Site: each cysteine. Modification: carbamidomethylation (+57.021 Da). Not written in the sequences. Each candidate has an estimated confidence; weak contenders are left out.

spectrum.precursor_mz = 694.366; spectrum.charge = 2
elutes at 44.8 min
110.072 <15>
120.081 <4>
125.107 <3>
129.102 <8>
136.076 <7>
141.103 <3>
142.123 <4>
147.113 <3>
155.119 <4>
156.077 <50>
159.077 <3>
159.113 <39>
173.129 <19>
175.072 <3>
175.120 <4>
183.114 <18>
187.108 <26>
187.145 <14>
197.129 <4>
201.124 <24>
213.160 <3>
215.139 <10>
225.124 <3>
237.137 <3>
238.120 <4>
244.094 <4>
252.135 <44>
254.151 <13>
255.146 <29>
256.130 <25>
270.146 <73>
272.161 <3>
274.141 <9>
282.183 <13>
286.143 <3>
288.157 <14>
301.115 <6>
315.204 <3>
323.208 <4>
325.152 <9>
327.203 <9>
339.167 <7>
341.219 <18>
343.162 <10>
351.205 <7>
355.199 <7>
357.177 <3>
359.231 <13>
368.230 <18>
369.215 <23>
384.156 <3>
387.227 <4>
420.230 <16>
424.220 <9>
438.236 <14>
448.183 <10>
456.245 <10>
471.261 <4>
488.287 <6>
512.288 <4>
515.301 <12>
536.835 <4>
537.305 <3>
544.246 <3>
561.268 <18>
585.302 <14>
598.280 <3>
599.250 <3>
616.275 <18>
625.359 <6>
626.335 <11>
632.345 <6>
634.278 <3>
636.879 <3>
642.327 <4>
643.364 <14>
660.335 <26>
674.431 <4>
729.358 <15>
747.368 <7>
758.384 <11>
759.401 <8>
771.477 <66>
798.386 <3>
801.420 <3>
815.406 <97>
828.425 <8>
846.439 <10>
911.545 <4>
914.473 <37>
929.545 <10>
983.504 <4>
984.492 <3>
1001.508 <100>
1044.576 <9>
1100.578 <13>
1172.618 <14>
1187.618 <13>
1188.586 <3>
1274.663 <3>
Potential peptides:
#1 LSSVSVGDQFLVH - high
Modifications: none
Theoretical neutral mass: 1386.7143 Da
Protein's organism: Homo sapiens
Observed mass: 1386.717 Da
Peaks accounted for: [(110.072, "imm H"), (120.081, "imm F"), (156.077, "y1"), (159.113, "int SV-CO"), (173.129, "a2"), (175.072, "int SS"), (183.114, "b2-H2O"), (187.108, "int SV"), (201.124, "b2"), (213.160, "int LV"), (237.137, "y2-H2O"), (244.094, "int DQ"), (255.146, "y2"), (256.130, "int SSV-H2O"), (270.146, "b3-H2O"), (274.141, "int SSV"), (288.157, "b3"), (301.115, "int GDQ"), (359.231, "a4"), (368.230, "y3"), (369.215, "b4-H2O"), (387.227, "b4"), (448.183, "int GDQF"), (456.245, "b5-H2O"), (488.287, "int QFLV"), (515.301, "y4"), (585.302, "y11-H2O++"), (626.335, "y5-NH3"), (643.364, "y5"), (758.384, "y6"), (798.386, "y7-NH3"), (815.406, "y7"), (914.473, "y8"), (983.504, "y9-H2O"), (984.492, "y9-NH3"), (1001.508, "y9"), (1100.578, "y10"), (1187.618, "y11")]

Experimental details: The sample is from Homo sapiens. Fragmentation by HCD.